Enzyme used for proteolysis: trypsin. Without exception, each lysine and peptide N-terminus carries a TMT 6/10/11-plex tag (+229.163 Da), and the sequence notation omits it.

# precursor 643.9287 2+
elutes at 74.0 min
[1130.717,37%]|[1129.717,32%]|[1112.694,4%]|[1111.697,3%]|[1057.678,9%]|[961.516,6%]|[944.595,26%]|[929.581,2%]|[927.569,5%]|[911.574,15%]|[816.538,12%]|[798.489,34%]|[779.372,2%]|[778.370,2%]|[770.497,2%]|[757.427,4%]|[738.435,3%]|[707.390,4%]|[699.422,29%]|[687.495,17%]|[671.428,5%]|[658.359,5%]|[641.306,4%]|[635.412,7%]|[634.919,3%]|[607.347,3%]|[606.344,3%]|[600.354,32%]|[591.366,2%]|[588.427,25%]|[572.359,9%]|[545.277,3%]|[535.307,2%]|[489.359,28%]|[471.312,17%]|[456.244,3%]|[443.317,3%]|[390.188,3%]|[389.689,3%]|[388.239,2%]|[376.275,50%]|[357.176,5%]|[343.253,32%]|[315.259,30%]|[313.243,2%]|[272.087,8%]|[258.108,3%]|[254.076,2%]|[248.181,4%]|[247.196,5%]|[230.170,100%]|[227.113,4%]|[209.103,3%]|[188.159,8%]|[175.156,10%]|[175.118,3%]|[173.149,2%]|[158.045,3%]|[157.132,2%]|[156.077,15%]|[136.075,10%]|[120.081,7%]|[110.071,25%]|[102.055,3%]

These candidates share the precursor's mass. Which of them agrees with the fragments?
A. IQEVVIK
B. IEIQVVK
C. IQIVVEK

Answer: A

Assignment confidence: high
Marked peaks:
376.275 → y_1
489.359 → y_2
588.427 → y_3
687.495 → y_4
816.538 → y_5
944.595 → y_6
343.253 → b_1
471.312 → b_2
600.354 → b_3
699.422 → b_4
798.489 → b_5
911.574 → b_6
927.569 → y_6-NH3
315.259 → a_1
443.317 → a_2
572.359 → a_3
671.428 → a_4
770.497 → a_5
634.919 → p-H2O^2
635.412 → p-NH3^2
258.108 → int(QE)
357.176 → int(QEV)
456.244 → int(QEVV)
102.055 → imm. E
230.170 → cleaved tag